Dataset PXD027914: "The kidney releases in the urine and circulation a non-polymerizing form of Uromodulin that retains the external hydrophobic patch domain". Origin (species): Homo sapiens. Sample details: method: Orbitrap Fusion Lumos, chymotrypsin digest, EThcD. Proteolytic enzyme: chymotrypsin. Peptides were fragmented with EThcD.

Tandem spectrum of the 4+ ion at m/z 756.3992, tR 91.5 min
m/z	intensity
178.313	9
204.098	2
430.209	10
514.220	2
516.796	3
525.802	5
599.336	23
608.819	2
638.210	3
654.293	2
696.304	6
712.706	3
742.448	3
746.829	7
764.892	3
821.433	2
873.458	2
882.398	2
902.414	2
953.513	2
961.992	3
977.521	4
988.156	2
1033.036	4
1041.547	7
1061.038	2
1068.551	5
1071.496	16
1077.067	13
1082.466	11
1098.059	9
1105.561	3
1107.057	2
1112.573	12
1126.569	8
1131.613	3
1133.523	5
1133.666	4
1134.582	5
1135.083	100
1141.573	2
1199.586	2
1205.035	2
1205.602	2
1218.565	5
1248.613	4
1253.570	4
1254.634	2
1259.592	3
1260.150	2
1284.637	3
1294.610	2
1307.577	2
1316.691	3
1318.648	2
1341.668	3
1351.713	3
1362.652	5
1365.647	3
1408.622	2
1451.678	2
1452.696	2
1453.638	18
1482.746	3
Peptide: VLLNLGDSVTTDHISPAGNIARNSPAARY (0.90)
Modifications: none | Formula: C130H212N40O43 | Error: +1.5 ppm | Bond coverage: 8 of 28 | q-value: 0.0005 | Organism: Homo sapiens | Residues whose order the peaks leave open: V1-D7, V9-H13, S15-G18, N19-R22, N23-A27
Fragment matches:
178.313	9	none
204.098	2	none
430.209	10	none
514.220	2	none
516.796	3	none
525.802	5	none
599.336	23	none
608.819	2	z11 2+
638.210	3	none
654.293	2	none
696.304	6	none
712.706	3	none
742.448	3	c7
746.829	7	none
764.892	3	z15 2+
821.433	2	z16 2+
873.458	2	none
882.398	2	none
902.414	2	none
953.513	2	c28 3+
961.992	3	none
977.521	4	none
988.156	2	none
1033.036	4	none
1041.547	7	none
1061.038	2	none
1068.551	5	none
1071.496	16	none
1077.067	13	none
1082.466	11	none
1098.059	9	z21 2+
1105.561	3	none
1107.057	2	none
1112.573	12	none
1126.569	8	none
1131.613	3	c22 2+
1133.523	5	none
1133.666	4	none
1134.582	5	none
1135.083	100	none
1141.573	2	z22 2+
1199.586	2	none
1205.035	2	none
1205.602	2	none
1218.565	5	none
1248.613	4	none
1253.570	4	none
1254.634	2	none
1259.592	3	none
1260.150	2	none
1284.637	3	none
1294.610	2	none
1307.577	2	none
1316.691	3	none
1318.648	2	none
1341.668	3	none
1351.713	3	c27 2+
1362.652	5	none
1365.647	3	none
1408.622	2	none
1451.678	2	none
1452.696	2	none
1453.638	18	none
1482.746	3	none